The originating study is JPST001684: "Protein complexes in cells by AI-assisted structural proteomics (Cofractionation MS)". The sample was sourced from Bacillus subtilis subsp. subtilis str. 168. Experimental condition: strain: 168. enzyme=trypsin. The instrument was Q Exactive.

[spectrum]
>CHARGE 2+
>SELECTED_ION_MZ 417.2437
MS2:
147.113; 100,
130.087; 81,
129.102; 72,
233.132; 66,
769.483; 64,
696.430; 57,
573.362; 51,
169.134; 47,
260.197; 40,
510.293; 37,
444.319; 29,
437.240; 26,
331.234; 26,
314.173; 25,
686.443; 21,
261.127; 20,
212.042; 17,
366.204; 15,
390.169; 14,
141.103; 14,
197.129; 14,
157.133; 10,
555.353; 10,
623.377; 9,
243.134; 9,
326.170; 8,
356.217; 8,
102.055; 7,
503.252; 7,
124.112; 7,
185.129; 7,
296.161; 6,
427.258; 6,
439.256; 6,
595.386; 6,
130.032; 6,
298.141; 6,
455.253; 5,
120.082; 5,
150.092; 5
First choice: M(+15.99)LELAIK
Match confidence: 0.99
Also possible: none close
PTMs: oxidation on M1 | Formula: C37H68N8O11S | Calculated mass: 832.4728 Da | Precursor error: +0.0 ppm | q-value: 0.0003 | From protein: Large ribosomal subunit protein uL13 (rplM, P70974) | Taxon: Bacillus subtilis | Neutral mass: 832.473 Da | Residues whose order the peaks leave open: none
Marked peaks: 147.113 y1, 130.087 y1-NH3, 129.102 y1-H2O, 233.132 a2, 573.362 y5, 260.197 y2, 510.293 b5-CH4SO, 444.319 y4, 331.234 y3, 314.173 int ELA, 686.443 y6, 261.127 b2, 390.169 b3, 197.129 b2-CH4SO, 157.133 int LA-CO, 555.353 y5-H2O, 623.377 b6-CH4SO, 243.134 int LE, 326.170 b3-CH4SO, 356.217 int LEL, 102.055 E immonium, 503.252 b4, 185.129 int LA, 296.161 int ELA-H2O, 427.258 int LELA, 439.256 b4-CH4SO